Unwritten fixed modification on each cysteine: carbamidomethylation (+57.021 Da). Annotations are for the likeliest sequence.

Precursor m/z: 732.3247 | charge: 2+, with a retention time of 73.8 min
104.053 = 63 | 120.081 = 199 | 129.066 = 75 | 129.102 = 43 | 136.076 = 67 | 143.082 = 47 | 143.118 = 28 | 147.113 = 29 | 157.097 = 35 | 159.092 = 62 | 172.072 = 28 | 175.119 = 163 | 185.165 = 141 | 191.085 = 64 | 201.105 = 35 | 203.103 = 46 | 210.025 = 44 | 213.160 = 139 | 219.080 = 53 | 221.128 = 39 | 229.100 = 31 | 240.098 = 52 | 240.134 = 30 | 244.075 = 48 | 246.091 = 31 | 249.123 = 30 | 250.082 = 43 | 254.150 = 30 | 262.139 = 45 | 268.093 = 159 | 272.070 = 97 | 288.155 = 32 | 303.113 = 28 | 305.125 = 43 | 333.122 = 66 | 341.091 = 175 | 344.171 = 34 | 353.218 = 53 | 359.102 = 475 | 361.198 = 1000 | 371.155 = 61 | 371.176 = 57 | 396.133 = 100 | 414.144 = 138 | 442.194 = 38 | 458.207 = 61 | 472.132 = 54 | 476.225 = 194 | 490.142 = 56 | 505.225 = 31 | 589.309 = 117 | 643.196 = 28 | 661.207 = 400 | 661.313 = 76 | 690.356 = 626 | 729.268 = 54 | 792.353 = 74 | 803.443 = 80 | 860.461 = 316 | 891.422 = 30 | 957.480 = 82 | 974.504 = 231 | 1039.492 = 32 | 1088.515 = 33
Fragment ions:
104.053 → immonium M
159.092 → immonium W
172.072 → int. NG
175.119 → y1
191.085 → int. SM-CO
219.080 → int. SM
244.075 → a2
246.091 → int. MN
272.070 → b2
303.113 → int. MNG
333.122 → int. SMN
341.091 → b3-H2O
344.171 → y2-NH3
359.102 → b3
361.198 → y2
472.132 → b4-H2O
476.225 → y3
490.142 → b4
589.309 → y4
643.196 → b6-H2O
661.207 → b6
690.356 → y5
803.443 → y6
860.461 → y7
957.480 → y8-NH3
974.504 → y8
1088.515 → y9-NH3
Putative IDs:
  [-17.0265]-QCSMNGITLDWR, almost certain
Mods: cyclisation to pyroglutamate on the N-terminus
Chemical formula: C61H94N18O20S2
Calculated monoisotopic mass: 1462.6333 Da
Bonds covered: 10 of 11
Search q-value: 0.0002
Source protein: Uncharacterized protein (PLOB_00033580, A0ABN8NZN7)
Residues: 402-413
Taxon: Porites lobata
Observed mass: 1462.635 Da
Order not shown by the fragments: Q1-C2
Probably co-isolated: VIISAPSADAPMFVMGVNEDK, charge 3, m/z 731.03; its peaks: y1 147.113, b2 213.160, y2 262.139, y4 505.225, y6 661.313, y7 792.353, y8 891.422

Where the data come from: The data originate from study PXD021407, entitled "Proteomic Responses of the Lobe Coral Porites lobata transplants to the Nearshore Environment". Sample source (organism): Porites lobata. Sample conditions: material: coral fragment; extract: host S9 post-mitochondrial protein fraction, tryptic digest. Digestion was done with trypsin. Spectra were acquired by HCD fragmentation; the instrument was Q Exactive.